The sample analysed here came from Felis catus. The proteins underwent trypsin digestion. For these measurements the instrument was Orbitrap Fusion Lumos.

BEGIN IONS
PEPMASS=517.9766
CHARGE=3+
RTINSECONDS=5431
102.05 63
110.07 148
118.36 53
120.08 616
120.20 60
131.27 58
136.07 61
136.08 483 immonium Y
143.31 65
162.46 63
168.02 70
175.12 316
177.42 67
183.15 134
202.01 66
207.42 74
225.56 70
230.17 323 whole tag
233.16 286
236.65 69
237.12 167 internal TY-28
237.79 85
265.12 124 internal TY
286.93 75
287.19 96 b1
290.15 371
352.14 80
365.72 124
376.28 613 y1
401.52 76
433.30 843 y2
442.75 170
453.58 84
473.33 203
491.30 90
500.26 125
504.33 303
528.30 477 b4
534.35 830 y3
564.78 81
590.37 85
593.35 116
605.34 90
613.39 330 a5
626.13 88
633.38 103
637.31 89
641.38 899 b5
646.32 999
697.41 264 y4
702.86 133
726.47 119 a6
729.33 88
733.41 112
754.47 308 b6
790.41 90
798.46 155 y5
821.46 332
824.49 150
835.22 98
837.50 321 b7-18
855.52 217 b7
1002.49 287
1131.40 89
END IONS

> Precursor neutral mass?
1550.908 Da. Working: subtract the proton mass 1.00728 from the m/z, then multiply by 3.

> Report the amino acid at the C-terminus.
Residue: lysine (K).

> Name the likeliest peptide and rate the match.
[TMT6plex]-GPSGLLTYTGK[TMT6plex]
ID confidence: 99%
Also possible: none

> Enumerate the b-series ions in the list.
b1, b4, b5, b6 and b7.

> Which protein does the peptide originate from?
NADH-cytochrome b5 reductase (CYB5R1, A0ABI7XJ57), residues 148 to 158.